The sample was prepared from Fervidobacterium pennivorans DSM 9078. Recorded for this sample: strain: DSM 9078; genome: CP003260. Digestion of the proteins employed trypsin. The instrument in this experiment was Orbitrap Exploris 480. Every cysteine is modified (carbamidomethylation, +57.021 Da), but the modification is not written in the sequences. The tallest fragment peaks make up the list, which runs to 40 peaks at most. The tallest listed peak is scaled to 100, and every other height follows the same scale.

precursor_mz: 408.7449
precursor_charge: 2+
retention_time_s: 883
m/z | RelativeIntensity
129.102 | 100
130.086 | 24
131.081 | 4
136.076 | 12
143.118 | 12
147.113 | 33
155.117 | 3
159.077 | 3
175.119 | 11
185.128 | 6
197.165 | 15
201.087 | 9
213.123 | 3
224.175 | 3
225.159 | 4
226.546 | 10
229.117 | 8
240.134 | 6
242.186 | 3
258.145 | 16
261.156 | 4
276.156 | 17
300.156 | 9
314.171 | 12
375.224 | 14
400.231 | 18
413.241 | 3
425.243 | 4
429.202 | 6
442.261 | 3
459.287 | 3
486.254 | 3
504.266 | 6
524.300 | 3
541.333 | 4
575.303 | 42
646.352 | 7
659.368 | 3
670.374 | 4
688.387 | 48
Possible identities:
* KLAEVEK: near certain, 99%
Mods: none
Elemental formula: C36H65N9O12
Theoretical neutral mass: 815.4753 Da
Intensity explained: 80%
Backbone bonds with an ion: 6 of 6
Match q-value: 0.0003
Protein: ABC-type sugar transport system, periplasmic component (Ferpe_0452, H9UAP9)
Residues: 444-450
Neutral mass: 815.475 Da
Residues the ladder does not order: none
Marked peaks: 129.102 y1-H2O; 688.387 y6; 575.303 y5; 147.113 y1; 130.086 y1-NH3; 400.231 precursor-NH3++; 276.156 y2; 258.145 y2-H2O; 375.224 y3; 314.171 internal LAE; 201.087 internal AE; 300.156 internal AEV; 229.117 internal EV; 504.266 y4; 185.128 internal LA; 425.243 b4-NH3; 670.374 b6; 225.159 b2-NH3; 541.333 b5; 213.123 b4-NH3++; 413.241 internal LAEV; 224.175 b2-H2O; 486.254 y4-H2O; 242.186 b2; 442.261 b4